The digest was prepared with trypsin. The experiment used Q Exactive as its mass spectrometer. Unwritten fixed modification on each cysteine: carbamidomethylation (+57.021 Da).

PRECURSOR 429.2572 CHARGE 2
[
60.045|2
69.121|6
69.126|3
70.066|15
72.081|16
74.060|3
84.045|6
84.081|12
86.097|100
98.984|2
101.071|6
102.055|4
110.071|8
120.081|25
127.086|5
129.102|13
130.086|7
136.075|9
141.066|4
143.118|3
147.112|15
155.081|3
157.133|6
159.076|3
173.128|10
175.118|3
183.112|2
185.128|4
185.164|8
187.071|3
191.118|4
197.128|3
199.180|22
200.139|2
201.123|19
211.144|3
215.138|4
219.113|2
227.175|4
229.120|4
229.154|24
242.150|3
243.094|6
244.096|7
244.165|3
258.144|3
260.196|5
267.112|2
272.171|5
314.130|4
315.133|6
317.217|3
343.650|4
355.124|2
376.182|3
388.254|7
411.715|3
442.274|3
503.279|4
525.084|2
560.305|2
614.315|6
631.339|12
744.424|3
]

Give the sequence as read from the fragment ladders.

At charge 2+, a precursor m/z of 429.2572 gives a neutral mass of 856.500 Da.

y series, reading in from the C-terminus, initial value water plus a proton (19.018):
y1 147.112: +128.094 = K
y2 260.196: +113.084 = L/I
y3 317.217: +57.021 = G
y4 388.254: +71.037 = A
y5 503.279: +115.025 = D
y6 631.339: +128.060 = Q
y7 744.424: +113.085 = L/I
End of the y ladder to MH+: 113.08 = L/I

The peptide LLQDAGLK is the match, with a theoretical mass of 856.502 Da. The steps do not tell L from I, so the letters chosen there are not shown by the ladders.

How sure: 99%
Interpreted peaks: 86.097 (Imm-L/I), 199.180 (a2), 147.112 (y1), 129.102 (y1-H2O), 84.081 (Imm-K-NH3), 631.339 (y6), 388.254 (y4), 130.086 (y1-NH3), 84.045 (Imm-Q-NH3), 101.071 (Imm-Q), 614.315 (y6-NH3), 260.196 (y2), 503.279 (y5), 227.175 (b2), 744.424 (y7), 317.217 (y3), 242.150 (internal AGL)